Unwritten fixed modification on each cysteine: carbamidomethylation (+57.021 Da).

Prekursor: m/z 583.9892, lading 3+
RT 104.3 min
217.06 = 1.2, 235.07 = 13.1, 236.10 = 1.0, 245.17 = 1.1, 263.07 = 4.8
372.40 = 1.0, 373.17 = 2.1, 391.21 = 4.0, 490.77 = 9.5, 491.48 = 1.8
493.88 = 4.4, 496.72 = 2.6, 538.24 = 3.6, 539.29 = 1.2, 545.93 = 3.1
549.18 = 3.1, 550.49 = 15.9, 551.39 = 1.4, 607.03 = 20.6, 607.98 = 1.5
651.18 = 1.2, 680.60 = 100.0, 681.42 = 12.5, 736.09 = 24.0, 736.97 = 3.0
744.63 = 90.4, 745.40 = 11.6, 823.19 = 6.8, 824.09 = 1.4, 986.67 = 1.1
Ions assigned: {"y8": 986.67, "y8²⁺": 493.88, "y9²⁺ +I": 550.49, "y10²⁺ +I": 607.03, "y11²⁺ +F": 680.60, "y12²⁺ +Q": 744.63, "y12³⁺": 496.72, "y13³⁺ +F": 545.93, "b2 +DF": 263.07, "b3 +Q": 391.21, "b4 +F": 538.24, "y12-H2O³⁺": 490.77, "b3-H2O": 373.17, "a2": 235.07, "b4 M+1": 539.29}
Best candidate: DFQFIINEINQIKK
Certainty: 0.90
Other candidates: n/a
Modifications: none
Error: -0.2 ppm
Matched intensity: 79%
Backbone bonds with an ion: 6 of 13
Precursor neutral mass: 1748.946 Da
Order taken from the database: N7-K14

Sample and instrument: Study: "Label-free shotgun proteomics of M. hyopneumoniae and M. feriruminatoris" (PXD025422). Species listed for the study: Mesomycoplasma hyopneumoniae 232 and Mycoplasma feriruminatoris. Sample details: strain: 232; material: cells; medium: Hayflick medium without glucose with 0.5% sodium pyruvate; time: 48 h growth. Cleaved with trypsin. Mass spectrometer: LTQ Orbitrap Velos. Fragmentation method: CID. Fragment tolerance: 0.5 m/z.